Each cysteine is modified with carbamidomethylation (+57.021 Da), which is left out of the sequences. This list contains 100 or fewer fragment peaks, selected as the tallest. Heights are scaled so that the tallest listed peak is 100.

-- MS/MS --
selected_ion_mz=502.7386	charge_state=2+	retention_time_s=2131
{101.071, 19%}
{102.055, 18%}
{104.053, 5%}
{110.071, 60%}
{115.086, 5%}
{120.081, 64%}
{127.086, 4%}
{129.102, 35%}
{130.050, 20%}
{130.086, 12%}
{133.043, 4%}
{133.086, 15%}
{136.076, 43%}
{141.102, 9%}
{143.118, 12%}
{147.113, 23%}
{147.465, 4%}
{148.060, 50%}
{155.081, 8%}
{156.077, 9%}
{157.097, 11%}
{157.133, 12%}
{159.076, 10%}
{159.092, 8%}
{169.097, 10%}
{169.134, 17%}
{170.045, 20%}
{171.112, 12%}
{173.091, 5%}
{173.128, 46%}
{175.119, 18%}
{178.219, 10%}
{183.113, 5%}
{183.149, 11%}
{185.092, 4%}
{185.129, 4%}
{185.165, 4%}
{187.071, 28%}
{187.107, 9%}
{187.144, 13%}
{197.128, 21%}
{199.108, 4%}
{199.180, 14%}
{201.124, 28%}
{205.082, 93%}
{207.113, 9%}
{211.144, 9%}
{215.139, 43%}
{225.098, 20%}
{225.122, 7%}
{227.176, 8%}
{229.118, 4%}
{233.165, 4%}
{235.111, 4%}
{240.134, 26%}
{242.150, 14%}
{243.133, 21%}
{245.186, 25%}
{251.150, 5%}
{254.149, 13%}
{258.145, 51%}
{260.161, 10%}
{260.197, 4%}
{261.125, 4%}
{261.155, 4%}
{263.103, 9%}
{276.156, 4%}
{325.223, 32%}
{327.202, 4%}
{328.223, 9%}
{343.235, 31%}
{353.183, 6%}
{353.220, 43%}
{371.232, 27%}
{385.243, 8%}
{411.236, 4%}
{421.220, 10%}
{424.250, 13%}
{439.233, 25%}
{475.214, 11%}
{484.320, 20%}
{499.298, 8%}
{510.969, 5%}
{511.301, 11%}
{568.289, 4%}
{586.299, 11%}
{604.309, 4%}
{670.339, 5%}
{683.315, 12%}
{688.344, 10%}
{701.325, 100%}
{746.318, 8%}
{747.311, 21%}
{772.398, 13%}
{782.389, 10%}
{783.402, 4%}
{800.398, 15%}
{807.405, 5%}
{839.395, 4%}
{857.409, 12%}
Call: HSTIFDVGE [99%]
Modified residues: none
Molecular formula: C44H65N11O16
Calculated monoisotopic mass: 1003.4611 Da
Precursor error: +1.6 ppm
Explained intensity: 35%
Backbone bonds with an ion: 6 of 8
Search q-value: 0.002
Termini: one end was not made by the enzyme
Residues the ladder does not order: H1-S2, T3-I4
Identified fragments:
y1: 148.060
y2: 205.082
b2: 225.098
b4: 439.233
b5: 586.299
b6: 701.325
b7: 800.398
b8: 857.409
y1-H2O: 130.050
y2-H2O: 187.071
b4-H2O: 421.220
b5-H2O: 568.289
b6-H2O: 683.315
b7-H2O: 782.389
b8-H2O: 839.395
a4: 411.236
a7: 772.398
imm(E): 102.055
imm(H): 110.071
imm(F): 120.081
b7-H2O isotope: 783.402

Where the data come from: The sample: run type: standard; material: synthetic tryptic peptide pool. How were the spectra acquired? On Orbitrap Fusion ETD, using HCD. No biological sample was used; the peptides were synthesised.